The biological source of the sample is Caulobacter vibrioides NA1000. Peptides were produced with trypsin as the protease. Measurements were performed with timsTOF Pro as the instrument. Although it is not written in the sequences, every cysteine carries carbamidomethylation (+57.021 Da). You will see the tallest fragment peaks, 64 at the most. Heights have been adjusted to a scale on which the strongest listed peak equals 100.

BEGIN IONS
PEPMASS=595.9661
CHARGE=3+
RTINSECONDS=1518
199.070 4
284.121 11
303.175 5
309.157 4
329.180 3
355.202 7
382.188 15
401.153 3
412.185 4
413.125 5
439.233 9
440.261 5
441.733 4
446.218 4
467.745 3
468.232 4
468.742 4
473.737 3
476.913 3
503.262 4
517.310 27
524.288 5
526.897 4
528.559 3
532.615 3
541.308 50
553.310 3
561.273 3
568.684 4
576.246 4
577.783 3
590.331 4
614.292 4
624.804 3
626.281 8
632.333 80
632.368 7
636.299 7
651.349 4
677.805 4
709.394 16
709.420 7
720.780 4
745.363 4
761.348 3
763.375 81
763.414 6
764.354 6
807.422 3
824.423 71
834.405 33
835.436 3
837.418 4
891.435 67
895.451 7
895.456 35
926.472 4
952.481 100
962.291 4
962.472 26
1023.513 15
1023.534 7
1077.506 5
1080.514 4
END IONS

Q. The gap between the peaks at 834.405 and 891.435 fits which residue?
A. For a gap of 57.030, the match is glycine (G), with residue mass 57.021.

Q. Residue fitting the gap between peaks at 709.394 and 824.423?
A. The spacing comes out at 115.029. That corresponds to aspartate (D), residue mass 115.027.

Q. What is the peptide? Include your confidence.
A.
* RPSVTPADAGAMDTLQR - secure, 99%

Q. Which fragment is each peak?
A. 303.175 = y2, 517.310 = y4, 632.333 = y5, 763.375 = y6, 382.188 = y6++, 834.405 = y7, 891.435 = y8, 446.218 = y8++, 962.472 = y9, 1077.506 = y10, 440.261 = b4, 541.308 = b5, 709.394 = b7, 355.202 = b7++, 824.423 = b8, 895.456 = b9, 952.481 = b10, 1023.513 = b11, 577.783 = b12++, 745.363 = y6-H2O, 614.292 = y12-H2O++, 524.288 = b5-NH3, 439.233 = b9-H2O++, 467.745 = b10-H2O++, 468.232 = b10-NH3++, 503.262 = b11-H2O++, 626.281 = b13-H2O++, 284.121 = PAD internal